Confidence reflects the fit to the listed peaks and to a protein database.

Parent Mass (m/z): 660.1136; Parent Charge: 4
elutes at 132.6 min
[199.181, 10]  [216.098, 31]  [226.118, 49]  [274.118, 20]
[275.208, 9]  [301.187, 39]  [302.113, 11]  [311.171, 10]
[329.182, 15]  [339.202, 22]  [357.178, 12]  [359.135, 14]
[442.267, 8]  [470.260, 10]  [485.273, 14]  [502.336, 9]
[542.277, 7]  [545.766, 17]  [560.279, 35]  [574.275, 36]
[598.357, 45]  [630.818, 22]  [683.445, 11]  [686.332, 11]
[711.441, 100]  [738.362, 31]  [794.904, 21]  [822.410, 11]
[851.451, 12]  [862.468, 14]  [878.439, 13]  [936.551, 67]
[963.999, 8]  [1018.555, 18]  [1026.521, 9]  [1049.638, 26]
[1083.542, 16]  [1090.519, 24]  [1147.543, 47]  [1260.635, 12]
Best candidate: KLQDILPQIISQLGPDNM(+15.99)DNLKK
Posterior probability: 99%
Share of listed intensity explained: 81%; Bonds covered: 12 of 22; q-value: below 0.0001; Precursor neutral mass: 2636.425 Da
Annotated peaks: 216.098: SQ internal, 226.118: PQ internal, 275.208: y2, 311.171: ISQ-H2O internal, 329.182: ISQ internal, 339.202: LPQ internal, 357.178: LQD internal, 442.267: QIIS internal, 470.260: LQDI internal, 485.273: b4, 502.336: y4, 542.277: y10-CH4SO++, 545.766: y9++, 574.275: y10++, 598.357: b5, 630.818: y11++, 683.445: a6, 686.332: y12-NH3++, 711.441: b6, 738.362: y13++, 794.904: y14++, 851.451: y15++, 878.439: y7, 936.551: b8, 963.999: y17++, 1026.521: y9-CH4SO, 1049.638: b9, 1083.542: y10-CH4SO, 1090.519: y9, 1147.543: y10, 1260.635: y11

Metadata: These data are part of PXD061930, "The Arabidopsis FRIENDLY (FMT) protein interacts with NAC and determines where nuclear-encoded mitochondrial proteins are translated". Sample from Arabidopsis thaliana. Recorded for this sample: material: seedlings; time: 8 days growth, 6 h biotin labelling; medium: liquid medium; extract: streptavidin-purified biotinylated proteins, on-bead trypsin digest. The digesting enzyme was trypsin. Source instrument: Q Exactive Plus.